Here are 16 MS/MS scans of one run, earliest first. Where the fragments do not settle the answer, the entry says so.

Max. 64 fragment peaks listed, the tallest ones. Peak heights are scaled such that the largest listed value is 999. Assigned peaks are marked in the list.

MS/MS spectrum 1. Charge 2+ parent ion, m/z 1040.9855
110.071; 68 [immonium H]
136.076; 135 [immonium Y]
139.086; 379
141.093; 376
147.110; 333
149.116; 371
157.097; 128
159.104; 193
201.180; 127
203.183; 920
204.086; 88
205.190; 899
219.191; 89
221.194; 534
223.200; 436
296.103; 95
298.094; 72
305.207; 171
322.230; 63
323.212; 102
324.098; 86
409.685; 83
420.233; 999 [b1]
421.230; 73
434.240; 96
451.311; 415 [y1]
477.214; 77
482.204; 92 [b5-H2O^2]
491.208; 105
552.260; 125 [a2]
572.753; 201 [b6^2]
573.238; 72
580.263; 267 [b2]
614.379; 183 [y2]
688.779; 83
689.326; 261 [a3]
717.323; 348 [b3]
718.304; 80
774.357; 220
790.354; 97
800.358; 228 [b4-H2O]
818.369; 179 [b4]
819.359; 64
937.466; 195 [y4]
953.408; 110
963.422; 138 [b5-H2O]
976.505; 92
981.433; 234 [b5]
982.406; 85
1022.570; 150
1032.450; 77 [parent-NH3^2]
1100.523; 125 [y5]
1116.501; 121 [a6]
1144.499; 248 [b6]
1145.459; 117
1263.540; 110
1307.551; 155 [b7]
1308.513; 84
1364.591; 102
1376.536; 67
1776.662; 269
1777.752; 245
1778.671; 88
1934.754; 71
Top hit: (+304.21)-DC(+57.02)HTYYYC(+57.02)YK(+304.21)
How sure: 75%
Observed mass: 2079.956 Da

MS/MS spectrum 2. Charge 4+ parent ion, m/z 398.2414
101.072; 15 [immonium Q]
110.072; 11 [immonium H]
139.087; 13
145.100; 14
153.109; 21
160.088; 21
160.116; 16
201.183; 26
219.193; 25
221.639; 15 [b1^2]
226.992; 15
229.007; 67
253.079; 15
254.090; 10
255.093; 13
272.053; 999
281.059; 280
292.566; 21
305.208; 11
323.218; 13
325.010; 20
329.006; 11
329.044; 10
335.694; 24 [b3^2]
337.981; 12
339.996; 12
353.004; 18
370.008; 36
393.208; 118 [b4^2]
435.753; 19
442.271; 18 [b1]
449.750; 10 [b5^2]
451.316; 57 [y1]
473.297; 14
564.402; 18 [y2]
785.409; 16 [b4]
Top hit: (+304.21)-HLN(+0.98)DIQLK(+304.21)
How sure: 85%
Calculated monoisotopic mass: 1588.9398 Da
Cleavages seen: 6 of 7
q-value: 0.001
Observed mass: 1588.936 Da
Stretches of unproven order: L2-N3

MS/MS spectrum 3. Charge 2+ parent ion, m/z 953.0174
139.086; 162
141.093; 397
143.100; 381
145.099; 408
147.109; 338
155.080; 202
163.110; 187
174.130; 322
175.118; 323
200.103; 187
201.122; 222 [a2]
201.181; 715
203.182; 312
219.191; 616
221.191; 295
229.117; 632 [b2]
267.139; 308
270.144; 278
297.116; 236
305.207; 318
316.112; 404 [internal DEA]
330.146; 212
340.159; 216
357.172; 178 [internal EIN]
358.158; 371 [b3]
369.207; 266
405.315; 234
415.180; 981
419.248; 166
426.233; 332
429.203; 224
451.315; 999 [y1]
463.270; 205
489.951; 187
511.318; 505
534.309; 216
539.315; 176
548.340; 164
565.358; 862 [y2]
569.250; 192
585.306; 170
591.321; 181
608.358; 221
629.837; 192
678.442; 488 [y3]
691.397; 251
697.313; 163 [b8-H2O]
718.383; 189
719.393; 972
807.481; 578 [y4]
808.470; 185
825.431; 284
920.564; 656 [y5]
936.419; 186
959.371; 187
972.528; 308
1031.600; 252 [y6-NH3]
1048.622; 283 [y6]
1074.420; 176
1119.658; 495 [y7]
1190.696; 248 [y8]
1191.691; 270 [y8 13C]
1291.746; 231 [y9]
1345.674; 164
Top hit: LDEAGGATAAQIEINK(+304.21)
How sure: 99%
Calculated monoisotopic mass: 1904.0158 Da
Cleavages seen: 11 of 15
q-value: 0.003
Observed mass: 1904.020 Da
Stretches of unproven order: L1-D2, A4-A7

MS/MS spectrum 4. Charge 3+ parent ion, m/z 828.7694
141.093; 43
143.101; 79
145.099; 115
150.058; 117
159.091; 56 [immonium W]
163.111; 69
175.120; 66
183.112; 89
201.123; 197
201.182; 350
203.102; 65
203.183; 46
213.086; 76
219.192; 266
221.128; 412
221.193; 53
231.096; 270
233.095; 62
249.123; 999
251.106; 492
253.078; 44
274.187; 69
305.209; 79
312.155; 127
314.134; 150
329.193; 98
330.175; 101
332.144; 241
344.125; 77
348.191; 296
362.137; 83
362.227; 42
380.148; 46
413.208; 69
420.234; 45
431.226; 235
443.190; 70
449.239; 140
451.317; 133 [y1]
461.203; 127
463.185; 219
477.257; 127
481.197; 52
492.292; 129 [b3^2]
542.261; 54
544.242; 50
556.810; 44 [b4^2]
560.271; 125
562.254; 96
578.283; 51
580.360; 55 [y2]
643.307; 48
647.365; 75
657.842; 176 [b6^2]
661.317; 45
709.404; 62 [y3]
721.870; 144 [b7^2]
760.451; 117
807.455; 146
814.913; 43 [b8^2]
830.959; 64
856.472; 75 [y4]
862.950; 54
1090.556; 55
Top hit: (+304.21)-K(+304.21)MDESDQWFEEK(+304.21)
How sure: 90%
Calculated monoisotopic mass: 2483.2771 Da
Cleavages seen: 8 of 11
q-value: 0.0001
Observed mass: 2483.286 Da
Specificity: one end was not made by the enzyme
Stretches of unproven order: K1-D3, S5-D6

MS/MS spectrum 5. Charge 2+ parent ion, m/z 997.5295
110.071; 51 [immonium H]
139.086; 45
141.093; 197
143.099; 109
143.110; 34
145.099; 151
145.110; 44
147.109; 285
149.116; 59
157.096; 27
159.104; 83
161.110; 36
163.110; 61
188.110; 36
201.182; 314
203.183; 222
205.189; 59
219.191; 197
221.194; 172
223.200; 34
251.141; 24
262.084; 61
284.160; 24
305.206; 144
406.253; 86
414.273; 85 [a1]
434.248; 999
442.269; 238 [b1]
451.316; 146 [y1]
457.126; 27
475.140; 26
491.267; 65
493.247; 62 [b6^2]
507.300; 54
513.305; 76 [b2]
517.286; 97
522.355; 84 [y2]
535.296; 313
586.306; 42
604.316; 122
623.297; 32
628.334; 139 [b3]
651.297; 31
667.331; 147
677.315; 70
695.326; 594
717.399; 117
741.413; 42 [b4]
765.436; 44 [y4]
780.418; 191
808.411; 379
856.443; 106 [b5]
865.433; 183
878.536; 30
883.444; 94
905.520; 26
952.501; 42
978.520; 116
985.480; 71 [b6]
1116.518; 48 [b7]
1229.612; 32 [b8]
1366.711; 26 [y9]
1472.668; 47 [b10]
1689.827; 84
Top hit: (+304.21)-HADLDEMLNEAK(+304.21)
How sure: 99%
Calculated monoisotopic mass: 1993.0400 Da
Cleavages seen: 10 of 11
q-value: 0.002
Observed mass: 1993.044 Da
Specificity: one end was not made by the enzyme
Stretches of unproven order: N9-E10

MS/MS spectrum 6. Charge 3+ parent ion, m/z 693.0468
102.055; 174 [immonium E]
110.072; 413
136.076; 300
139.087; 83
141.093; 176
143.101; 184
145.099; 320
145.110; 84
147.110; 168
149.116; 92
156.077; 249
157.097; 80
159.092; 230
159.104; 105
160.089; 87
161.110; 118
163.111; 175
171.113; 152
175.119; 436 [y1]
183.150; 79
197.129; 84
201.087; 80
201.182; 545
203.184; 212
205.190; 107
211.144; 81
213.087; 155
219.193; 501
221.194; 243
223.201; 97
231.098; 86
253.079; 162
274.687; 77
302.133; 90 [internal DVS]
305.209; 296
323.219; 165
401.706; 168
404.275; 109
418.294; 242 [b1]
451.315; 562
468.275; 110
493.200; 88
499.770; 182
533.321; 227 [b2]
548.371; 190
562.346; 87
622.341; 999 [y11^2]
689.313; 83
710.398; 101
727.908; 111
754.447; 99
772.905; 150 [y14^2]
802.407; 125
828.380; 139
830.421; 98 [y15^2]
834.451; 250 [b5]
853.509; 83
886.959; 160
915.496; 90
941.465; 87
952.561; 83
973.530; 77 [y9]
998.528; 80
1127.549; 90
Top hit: (+304.21)-IDVSN(+0.98)NRGEEVLATVR
How sure: 40%
Observed mass: 2076.119 Da

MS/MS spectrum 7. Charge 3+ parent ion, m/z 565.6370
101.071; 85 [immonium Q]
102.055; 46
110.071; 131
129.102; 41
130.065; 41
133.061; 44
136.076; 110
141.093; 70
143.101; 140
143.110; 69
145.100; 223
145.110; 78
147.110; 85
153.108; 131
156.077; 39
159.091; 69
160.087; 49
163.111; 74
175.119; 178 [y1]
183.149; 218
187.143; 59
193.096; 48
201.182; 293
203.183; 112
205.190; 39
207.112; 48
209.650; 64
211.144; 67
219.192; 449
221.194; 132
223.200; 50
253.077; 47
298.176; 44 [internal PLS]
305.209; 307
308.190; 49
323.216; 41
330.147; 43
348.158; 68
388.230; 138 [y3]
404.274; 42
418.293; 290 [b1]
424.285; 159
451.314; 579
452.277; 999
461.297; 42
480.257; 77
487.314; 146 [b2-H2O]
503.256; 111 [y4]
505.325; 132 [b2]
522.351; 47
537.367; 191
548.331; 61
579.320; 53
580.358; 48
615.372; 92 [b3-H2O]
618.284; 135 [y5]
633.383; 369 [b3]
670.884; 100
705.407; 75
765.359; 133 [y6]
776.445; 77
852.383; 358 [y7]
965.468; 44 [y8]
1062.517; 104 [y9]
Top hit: (+304.21)-LSQPLSFN(+0.98)DNVR
How sure: 99%
Calculated monoisotopic mass: 1693.8942 Da
Cleavages seen: 10 of 11
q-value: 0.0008
Observed mass: 1693.889 Da
Stretches of unproven order: N10-V11

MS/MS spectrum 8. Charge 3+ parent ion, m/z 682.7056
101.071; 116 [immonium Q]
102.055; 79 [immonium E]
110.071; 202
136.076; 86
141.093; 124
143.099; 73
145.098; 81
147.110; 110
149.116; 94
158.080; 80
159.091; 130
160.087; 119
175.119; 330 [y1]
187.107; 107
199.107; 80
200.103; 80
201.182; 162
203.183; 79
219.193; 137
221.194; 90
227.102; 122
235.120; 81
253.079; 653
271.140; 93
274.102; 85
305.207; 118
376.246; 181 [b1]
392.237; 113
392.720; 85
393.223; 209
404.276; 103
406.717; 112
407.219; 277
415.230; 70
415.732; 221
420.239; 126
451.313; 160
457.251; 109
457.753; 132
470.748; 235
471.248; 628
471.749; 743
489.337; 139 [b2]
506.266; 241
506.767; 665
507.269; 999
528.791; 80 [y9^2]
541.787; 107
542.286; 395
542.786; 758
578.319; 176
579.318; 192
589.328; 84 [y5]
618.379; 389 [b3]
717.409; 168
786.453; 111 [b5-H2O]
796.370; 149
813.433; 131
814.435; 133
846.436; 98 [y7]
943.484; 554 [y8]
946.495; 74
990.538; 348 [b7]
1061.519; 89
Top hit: (+304.21)-ALEVSADLPEQSVIDR
How sure: 99%
Calculated monoisotopic mass: 2045.0948 Da
Cleavages seen: 8 of 15
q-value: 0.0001
Observed mass: 2045.095 Da
Specificity: one end was not made by the enzyme
Stretches of unproven order: V4-D7, E10-Q11, S12-D15

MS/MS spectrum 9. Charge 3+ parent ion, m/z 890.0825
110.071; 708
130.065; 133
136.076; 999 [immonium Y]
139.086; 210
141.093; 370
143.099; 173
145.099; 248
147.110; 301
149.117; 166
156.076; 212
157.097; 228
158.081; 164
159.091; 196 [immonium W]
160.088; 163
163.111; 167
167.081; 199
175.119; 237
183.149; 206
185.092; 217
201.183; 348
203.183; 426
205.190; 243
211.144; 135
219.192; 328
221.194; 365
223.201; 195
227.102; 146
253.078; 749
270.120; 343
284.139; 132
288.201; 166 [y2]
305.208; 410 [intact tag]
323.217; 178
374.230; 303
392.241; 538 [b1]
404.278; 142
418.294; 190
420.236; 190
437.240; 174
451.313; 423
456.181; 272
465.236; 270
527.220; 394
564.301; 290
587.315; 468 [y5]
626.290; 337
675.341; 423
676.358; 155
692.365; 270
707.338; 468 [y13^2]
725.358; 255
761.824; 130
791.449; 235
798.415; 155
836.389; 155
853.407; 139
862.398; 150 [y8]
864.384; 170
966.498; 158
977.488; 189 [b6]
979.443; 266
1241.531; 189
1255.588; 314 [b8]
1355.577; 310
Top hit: (+304.21)-SPWSNTYDPPLEDGAM(+15.99)PSDRL
How sure: 55%
Observed mass: 2667.226 Da

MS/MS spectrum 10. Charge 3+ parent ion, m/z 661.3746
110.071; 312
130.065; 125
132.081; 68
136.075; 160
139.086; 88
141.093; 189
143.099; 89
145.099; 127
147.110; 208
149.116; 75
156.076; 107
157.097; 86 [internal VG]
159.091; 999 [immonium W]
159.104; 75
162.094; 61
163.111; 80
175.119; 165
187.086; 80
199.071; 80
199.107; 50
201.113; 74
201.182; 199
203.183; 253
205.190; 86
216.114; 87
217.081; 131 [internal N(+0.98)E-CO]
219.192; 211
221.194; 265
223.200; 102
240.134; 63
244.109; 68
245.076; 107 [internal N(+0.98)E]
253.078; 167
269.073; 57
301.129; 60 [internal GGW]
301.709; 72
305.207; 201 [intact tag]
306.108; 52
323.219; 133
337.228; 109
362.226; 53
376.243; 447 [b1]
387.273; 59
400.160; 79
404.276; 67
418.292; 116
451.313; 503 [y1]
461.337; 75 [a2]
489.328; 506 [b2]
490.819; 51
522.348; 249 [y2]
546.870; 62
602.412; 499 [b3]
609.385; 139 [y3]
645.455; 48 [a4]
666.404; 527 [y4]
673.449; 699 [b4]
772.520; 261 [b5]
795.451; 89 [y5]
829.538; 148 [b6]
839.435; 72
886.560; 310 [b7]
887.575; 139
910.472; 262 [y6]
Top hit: (+304.21)-AILAVGGWN(+0.98)EGSAK(+304.21)
How sure: 98%
Calculated monoisotopic mass: 1981.1094 Da
Cleavages seen: 13 of 13
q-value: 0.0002
Observed mass: 1981.102 Da
Stretches of unproven order: none

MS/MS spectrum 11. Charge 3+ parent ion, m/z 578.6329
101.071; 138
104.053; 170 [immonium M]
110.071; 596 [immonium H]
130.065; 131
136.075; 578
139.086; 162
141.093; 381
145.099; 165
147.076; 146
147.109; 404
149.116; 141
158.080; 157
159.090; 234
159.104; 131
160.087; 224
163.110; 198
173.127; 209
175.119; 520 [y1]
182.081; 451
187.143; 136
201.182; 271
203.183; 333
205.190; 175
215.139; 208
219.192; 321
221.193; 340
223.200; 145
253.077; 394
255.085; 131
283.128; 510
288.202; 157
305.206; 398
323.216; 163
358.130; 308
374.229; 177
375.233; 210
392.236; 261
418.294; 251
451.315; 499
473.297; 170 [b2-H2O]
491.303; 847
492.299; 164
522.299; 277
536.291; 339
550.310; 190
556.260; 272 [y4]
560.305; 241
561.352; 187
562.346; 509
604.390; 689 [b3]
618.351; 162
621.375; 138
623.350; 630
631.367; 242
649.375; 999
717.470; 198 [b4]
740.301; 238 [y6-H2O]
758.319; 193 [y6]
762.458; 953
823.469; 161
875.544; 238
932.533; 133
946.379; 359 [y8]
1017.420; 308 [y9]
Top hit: (+304.21)-SVILAGMSDFHD(-18.01)R
How sure: 80%
Observed mass: 1732.877 Da

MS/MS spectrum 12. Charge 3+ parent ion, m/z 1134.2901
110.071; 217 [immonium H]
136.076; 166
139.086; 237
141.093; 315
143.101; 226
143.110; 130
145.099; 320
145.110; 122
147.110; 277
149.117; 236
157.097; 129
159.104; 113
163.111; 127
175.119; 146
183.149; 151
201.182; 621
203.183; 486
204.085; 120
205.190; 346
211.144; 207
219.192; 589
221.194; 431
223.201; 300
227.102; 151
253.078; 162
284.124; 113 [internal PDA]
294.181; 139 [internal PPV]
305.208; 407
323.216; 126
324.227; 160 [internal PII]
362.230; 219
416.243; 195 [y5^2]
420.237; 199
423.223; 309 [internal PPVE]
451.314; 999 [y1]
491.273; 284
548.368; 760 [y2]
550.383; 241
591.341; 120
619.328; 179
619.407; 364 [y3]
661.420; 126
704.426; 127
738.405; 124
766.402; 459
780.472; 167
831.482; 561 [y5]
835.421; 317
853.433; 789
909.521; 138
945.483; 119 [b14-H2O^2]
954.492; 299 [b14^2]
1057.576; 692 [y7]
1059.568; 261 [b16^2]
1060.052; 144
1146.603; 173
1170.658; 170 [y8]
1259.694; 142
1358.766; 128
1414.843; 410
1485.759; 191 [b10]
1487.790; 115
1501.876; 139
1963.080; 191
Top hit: EWSVDIHGEK(+304.21)PPVEPIILPEPDAPK(+304.21)
How sure: 90%
Calculated monoisotopic mass: 3399.8540 Da
Cleavages seen: 9 of 24
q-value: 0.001
Observed mass: 3399.848 Da
Stretches of unproven order: E1-K10, P11-E14, P15-I16, P19-E20, P21-D22

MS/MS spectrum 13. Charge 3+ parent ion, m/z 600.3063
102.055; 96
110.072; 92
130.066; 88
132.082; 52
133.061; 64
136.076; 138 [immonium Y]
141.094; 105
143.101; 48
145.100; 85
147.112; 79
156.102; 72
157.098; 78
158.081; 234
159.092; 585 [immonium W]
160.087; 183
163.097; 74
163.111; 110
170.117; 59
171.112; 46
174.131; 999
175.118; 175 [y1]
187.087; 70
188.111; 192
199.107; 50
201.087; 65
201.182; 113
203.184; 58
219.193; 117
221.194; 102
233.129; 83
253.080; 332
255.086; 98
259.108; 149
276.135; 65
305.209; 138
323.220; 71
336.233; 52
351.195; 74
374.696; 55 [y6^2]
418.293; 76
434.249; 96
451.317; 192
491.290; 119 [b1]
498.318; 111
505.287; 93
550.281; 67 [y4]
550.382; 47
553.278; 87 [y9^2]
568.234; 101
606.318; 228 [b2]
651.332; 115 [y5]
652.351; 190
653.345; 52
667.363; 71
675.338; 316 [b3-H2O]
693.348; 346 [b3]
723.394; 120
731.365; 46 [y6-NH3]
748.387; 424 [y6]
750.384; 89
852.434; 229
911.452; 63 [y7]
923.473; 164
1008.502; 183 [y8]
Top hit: (+304.21)-WDSPPYPTMMIR via the M+1 peak
How sure: 99%
Calculated monoisotopic mass: 1796.8897 Da
Cleavages seen: 9 of 11
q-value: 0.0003
Observed mass: 1797.897 Da (M+1 peak)
Stretches of unproven order: M9-I11

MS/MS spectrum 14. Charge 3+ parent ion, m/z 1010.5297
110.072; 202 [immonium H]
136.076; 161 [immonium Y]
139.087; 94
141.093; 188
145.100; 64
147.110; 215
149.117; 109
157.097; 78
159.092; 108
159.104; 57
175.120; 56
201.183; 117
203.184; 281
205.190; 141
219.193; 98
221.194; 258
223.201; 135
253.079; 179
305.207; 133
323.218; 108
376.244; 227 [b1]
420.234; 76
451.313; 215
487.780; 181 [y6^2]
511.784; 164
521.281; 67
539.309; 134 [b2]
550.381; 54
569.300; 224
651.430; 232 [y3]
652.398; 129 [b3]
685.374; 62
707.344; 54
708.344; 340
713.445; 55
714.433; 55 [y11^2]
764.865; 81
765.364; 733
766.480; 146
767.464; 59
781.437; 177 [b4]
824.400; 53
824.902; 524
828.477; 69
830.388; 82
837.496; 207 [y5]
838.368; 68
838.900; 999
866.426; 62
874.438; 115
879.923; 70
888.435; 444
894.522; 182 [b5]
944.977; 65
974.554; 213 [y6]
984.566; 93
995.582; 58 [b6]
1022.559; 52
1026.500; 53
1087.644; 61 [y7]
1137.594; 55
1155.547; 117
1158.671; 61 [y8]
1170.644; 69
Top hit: (+304.21)-AYIEITTM(+15.99)EDDGVLAIHAN(+0.98)SK(+304.21)L
How sure: 98%
Calculated monoisotopic mass: 3028.5888 Da
Cleavages seen: 12 of 21
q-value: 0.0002
Observed mass: 3028.567 Da
Stretches of unproven order: T7-D11, G12-L14, A18-N19, S20-L22

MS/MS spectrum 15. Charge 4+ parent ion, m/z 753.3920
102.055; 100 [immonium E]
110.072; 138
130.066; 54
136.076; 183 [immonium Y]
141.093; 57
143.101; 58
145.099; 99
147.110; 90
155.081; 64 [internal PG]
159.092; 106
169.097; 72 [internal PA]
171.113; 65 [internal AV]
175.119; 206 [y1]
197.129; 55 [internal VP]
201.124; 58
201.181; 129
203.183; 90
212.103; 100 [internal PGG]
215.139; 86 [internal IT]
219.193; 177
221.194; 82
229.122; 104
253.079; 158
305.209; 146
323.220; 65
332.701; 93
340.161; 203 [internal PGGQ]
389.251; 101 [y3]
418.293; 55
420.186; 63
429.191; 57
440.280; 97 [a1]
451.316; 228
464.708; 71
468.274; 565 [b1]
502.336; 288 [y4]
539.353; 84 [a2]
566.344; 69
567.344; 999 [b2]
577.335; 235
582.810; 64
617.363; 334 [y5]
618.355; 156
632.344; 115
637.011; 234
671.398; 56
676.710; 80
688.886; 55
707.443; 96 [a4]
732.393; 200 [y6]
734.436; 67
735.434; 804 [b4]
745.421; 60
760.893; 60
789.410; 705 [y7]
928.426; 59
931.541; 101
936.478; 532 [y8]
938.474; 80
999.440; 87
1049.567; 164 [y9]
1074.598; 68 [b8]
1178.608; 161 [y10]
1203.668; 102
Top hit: (+304.21)-YVPAPGGQSSANSAAAVEIFGN(+0.98)DITLR
How sure: 98%
Calculated monoisotopic mass: 3009.5350 Da
Cleavages seen: 13 of 26
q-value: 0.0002
Observed mass: 3009.539 Da
Stretches of unproven order: P3-A4, P5-Q8, S9-V17, T25-L26

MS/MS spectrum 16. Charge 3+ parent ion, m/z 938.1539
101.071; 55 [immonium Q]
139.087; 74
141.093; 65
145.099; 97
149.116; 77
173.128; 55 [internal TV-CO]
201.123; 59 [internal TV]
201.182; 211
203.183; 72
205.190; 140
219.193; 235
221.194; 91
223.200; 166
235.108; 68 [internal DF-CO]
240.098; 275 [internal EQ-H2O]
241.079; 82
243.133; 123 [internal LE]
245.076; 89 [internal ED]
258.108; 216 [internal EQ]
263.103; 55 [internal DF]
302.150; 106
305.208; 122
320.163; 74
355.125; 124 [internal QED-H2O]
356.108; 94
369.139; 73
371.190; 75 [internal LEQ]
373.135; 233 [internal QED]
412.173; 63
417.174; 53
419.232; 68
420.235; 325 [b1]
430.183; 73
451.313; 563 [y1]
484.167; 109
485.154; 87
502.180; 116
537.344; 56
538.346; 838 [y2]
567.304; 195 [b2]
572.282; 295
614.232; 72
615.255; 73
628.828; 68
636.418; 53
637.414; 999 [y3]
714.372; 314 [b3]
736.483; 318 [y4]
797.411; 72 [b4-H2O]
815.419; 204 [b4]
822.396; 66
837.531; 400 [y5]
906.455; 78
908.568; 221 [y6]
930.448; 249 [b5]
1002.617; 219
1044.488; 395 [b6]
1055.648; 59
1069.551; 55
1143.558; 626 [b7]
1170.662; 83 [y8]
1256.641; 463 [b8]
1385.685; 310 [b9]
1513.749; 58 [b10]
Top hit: (+304.21)-DFFTN(+0.98)NVLEQEDFATVVSK(+304.21)
How sure: 95%
Calculated monoisotopic mass: 2811.4428 Da
Cleavages seen: 17 of 18
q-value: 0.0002
Observed mass: 2811.440 Da
Stretches of unproven order: D12-F13

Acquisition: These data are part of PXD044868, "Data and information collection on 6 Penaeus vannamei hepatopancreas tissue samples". Taxonomy: Penaeus vannamei. Experimental condition: material: hepatopancreas; treatment: white spot syndrome virus infection; time: 12 h post infection. Digestion protease: trypsin. The mass spectrometer used for acquisition was Q Exactive HF.